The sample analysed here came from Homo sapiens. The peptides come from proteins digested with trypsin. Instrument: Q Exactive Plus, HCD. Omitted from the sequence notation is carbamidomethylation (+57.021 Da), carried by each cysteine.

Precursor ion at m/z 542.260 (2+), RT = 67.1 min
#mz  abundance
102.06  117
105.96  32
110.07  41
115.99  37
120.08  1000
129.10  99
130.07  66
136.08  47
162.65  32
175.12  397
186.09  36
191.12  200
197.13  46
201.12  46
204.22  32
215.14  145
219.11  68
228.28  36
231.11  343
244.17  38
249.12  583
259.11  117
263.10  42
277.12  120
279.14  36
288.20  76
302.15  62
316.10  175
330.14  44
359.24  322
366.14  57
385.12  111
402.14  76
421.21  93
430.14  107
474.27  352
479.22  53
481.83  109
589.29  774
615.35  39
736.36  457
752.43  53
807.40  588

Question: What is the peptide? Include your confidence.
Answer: EFAFDDALR (0.99)

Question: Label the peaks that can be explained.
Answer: 102.06 a1, 120.08 Imm-F, 175.12 y1, 191.12 int. FA-CO, 219.11 int. FA, 249.12 a2, 259.11 b2-H2O, 263.10 int. FD, 277.12 b2, 288.20 y2, 330.14 b3-H2O, 359.24 y3, 474.27 y4, 589.29 y5, 736.36 y6, 807.40 y7

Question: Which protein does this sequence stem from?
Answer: TBC1 domain family member 25 (TBC1D25, Q3MII6), residues 417 to 425.

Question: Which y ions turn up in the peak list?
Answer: y1, y2, y3, y4, y5, y6 and y7.

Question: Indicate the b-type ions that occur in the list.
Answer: b2.

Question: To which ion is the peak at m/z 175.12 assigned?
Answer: The peak at m/z 175.12 is y1: the last residue (R), charge 1+.